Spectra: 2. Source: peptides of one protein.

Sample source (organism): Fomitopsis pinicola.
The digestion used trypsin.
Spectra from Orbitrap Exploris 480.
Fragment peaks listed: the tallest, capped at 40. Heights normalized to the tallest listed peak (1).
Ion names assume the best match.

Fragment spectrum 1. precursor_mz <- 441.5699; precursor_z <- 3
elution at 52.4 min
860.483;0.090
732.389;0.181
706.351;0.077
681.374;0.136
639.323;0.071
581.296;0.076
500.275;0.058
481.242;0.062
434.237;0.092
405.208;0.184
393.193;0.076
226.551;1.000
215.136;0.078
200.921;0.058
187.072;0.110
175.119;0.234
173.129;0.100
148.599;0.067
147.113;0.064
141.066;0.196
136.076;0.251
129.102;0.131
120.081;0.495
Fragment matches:
y1 +R: 175.12
y3 +TE: 405.21
y6 +DVL: 732.39
y7 +K: 860.48
b2 +AD: 187.07
imm(Y): 136.08
Putative peptide: ADYIKDVLTER, secure

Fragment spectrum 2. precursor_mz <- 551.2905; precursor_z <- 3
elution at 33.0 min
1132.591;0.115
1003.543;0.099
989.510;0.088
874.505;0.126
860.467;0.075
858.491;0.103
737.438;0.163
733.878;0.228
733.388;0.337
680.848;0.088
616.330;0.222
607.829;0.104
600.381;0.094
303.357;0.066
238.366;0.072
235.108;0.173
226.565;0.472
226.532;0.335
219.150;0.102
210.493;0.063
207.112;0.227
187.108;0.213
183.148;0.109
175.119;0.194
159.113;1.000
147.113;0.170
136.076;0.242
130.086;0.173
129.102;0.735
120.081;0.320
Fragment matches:
y1 +R: 175.12
y5: 600.38
y6 +H: 737.44
y7 +H: 874.51
y8 +E: 1003.54
y9 +E: 1132.59
y10++ +V: 616.33
y12++ +SF: 733.39
b2 +SV: 187.11
y11-H2O++: 680.85
a2: 159.11
int SF-CO: 207.11
int SF: 235.11
imm(F): 120.08
Putative peptide: SVSFVEEHHQALLR, secure

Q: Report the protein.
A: ATP-dependent 6-phosphofructokinase (FOMPIDRAFT_1026181, S8DTB5, Fomitopsis schrenkii).

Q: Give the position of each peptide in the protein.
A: ADYIKDVLTER (317-327), SVSFVEEHHQALLR (730-743).

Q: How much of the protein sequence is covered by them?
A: They account for 25 of the protein's 814 residues (3%).